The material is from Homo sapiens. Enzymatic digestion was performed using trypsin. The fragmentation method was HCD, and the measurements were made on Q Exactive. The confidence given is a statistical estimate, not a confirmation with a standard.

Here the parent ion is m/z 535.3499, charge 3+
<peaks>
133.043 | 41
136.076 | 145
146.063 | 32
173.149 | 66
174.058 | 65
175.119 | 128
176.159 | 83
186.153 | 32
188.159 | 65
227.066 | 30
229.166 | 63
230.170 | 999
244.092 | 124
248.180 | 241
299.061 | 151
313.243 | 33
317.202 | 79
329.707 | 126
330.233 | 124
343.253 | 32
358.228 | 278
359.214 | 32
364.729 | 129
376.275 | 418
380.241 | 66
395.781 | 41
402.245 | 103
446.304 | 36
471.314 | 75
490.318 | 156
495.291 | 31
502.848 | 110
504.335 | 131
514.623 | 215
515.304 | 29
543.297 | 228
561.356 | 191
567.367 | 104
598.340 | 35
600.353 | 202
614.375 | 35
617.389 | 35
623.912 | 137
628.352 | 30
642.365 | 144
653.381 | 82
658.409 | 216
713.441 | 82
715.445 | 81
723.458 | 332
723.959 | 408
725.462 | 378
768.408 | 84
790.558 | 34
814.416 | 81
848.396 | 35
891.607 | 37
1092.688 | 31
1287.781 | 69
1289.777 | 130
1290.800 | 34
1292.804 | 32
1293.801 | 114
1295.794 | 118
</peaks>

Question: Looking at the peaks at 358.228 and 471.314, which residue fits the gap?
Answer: Spacing 113.086 -> leucine or isoleucine (L/I), residue mass 113.084.

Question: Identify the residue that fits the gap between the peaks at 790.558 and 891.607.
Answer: The gap equals 101.049 and corresponds to threonine (T), which has a residue mass of 101.048.

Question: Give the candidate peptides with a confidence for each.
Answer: (+229.16)-QLEITGK(+229.16)K(+229.16)
Probability: 99%

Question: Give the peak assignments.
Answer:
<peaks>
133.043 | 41 n/a
136.076 | 145 n/a
146.063 | 32 n/a
173.149 | 66 n/a
174.058 | 65 n/a
175.119 | 128 n/a
176.159 | 83 n/a
186.153 | 32 n/a
188.159 | 65 n/a
227.066 | 30 n/a
229.166 | 63 n/a
230.170 | 999 tag ion
244.092 | 124 n/a
248.180 | 241 n/a
299.061 | 151 n/a
313.243 | 33 n/a
317.202 | 79 n/a
329.707 | 126 n/a
330.233 | 124 a1
343.253 | 32 n/a
358.228 | 278 b1
359.214 | 32 n/a
364.729 | 129 n/a
376.275 | 418 y1
380.241 | 66 n/a
395.781 | 41 y3(2+)
402.245 | 103 n/a
446.304 | 36 y4(2+)
471.314 | 75 b2
490.318 | 156 n/a
495.291 | 31 n/a
502.848 | 110 y5(2+)
504.335 | 131 n/a
514.623 | 215 n/a
515.304 | 29 n/a
543.297 | 228 n/a
561.356 | 191 n/a
567.367 | 104 y6(2+)
598.340 | 35 n/a
600.353 | 202 b3
614.375 | 35 n/a
617.389 | 35 n/a
623.912 | 137 y7(2+)
628.352 | 30 n/a
642.365 | 144 n/a
653.381 | 82 n/a
658.409 | 216 n/a
713.441 | 82 b4
715.445 | 81 n/a
723.458 | 332 n/a
723.959 | 408 n/a
725.462 | 378 n/a
768.408 | 84 n/a
790.558 | 34 y3
814.416 | 81 n/a
848.396 | 35 n/a
891.607 | 37 y4
1092.688 | 31 n/a
1287.781 | 69 n/a
1289.777 | 130 n/a
1290.800 | 34 n/a
1292.804 | 32 n/a
1293.801 | 114 n/a
1295.794 | 118 n/a
</peaks>

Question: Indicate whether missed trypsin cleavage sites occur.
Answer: n = 1; after K7.

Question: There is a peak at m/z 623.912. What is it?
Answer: At m/z 623.912: y7(2+), corresponding to the last 7 residues (LEITGKK), charge 2+.